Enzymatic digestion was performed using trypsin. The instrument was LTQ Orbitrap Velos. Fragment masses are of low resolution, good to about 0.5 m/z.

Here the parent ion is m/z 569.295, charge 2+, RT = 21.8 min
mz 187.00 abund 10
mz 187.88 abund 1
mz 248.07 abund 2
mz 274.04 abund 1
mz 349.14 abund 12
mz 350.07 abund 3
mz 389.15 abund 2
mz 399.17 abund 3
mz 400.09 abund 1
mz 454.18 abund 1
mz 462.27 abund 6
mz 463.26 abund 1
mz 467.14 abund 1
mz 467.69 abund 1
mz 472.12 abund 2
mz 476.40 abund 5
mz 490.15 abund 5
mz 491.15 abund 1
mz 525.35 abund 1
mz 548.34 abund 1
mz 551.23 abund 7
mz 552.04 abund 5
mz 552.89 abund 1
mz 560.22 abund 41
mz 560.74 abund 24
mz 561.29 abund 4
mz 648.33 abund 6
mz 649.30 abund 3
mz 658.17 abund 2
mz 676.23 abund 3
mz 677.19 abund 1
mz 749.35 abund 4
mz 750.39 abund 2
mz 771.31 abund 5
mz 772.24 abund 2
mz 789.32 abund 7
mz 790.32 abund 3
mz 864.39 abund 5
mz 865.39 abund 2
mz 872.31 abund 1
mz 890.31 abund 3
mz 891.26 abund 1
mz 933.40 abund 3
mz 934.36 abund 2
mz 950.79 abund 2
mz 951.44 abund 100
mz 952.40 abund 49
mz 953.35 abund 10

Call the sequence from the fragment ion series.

Given a precursor m/z of 569.295 and a charge of 2+, the neutral mass equals 1136.575 Da.

The y-ion series, read from the C-terminus, with a start of 19.018 (water plus a proton):
y2 248.07: +229.05 = a gap that fits D + N, or K/Q + T (order open)
y3 349.14: +101.07 = T
y4 462.27: +113.13 = L/I
y5 648.33: +186.06 = W
y6 749.35: +101.02 = T
y7 864.39: +115.04 = D
y8 951.44: +87.05 = S
Intact peptide (MH+) less the final y ion: 186.14 = a gap that fits W, or A + D, or E + G, or S + V (order open)

For the b series, read from the N-terminus and start from a proton (1.007):
b ion 187.00: +185.99 = a gap that fits W, or A + D, or E + G, or S + V (order open)
b ion 389.15: +202.15 = a gap that fits A + M, or C + V, or D + S, or T + T (order open)
b ion 490.15: +101.00 = T
b ion 676.23: +186.08 = W
b ion 789.32: +113.09 = L/I
b ion 890.31: +100.99 = T
Difference between MH+ less water and the last b ion: 229.26 = a gap that fits D + N, or K/Q + T (order open)

Sequence with mass gaps: [185.99]SDTWLT[229.05]. Read L as L or I.

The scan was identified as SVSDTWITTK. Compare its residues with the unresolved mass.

- SV: calculated 186.100, observed 185.99
- TK: calculated 229.143, observed 229.05
Total: 1136.571 Da calculated, 1136.575 Da from the precursor.

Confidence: near certain
Annotated peaks: 248.07 = y2, 349.14 = y3, 462.27 = y4, 648.33 = y5, 749.35 = y6, 864.39 = y7, 951.44 = y8, 476.40 = y8^2, 187.00 = b2, 389.15 = b4, 490.15 = b5, 676.23 = b6, 789.32 = b7, 890.31 = b8, 933.40 = y8-18, 771.31 = b7-18, 560.22 = precursor-18^2, 350.07 = y3 iso1, 463.26 = y4 iso1, 491.15 = b5 iso1, 649.30 = y5 iso1, 677.19 = b6 iso1, 750.39 = y6 iso1, 772.24 = b7-18 iso1, 790.32 = b7 iso1, 865.39 = y7 iso1, 891.26 = b8 iso1, 952.40 = y8 iso1